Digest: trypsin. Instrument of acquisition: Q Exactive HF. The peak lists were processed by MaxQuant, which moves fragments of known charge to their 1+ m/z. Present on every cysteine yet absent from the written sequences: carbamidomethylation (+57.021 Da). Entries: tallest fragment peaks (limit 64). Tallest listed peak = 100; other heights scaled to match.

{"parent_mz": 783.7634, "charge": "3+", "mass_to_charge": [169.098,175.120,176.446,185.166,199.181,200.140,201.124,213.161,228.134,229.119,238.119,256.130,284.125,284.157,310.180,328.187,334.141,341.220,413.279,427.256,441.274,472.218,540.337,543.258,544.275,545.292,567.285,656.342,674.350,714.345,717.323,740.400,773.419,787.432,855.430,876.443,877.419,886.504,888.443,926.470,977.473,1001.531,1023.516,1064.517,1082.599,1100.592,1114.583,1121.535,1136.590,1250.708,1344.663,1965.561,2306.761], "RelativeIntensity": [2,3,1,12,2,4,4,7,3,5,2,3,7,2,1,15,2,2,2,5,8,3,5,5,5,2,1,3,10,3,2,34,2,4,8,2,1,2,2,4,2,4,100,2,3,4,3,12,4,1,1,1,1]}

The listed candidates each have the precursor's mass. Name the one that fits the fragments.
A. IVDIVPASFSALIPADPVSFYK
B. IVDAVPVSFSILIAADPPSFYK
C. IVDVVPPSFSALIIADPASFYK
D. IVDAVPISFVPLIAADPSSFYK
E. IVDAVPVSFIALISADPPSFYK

Answer A: IVDIVPASFSALIPADPVSFYK. Number of matched b and y ions: 12 for A, 4 for B, 5 for C, 4 for D and 4 for E.

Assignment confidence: confident
Fragment matches: 169.098 int. PA, 185.166 a2, 201.124 int. DI-CO, 213.161 b2, 229.119 int. DI, 238.119 int. PAS-H2O, 256.130 int. PAS, 284.125 int. PAD, 310.180 y2, 328.187 b3, 413.279 a4, 427.256 int. VDIV, 441.274 b4, 540.337 b5, 544.275 y4, 740.400 y6, 855.430 y7, 926.470 y8, 1023.516 y9, 1082.599 b11-H2O, 1100.592 b11, 1136.590 y10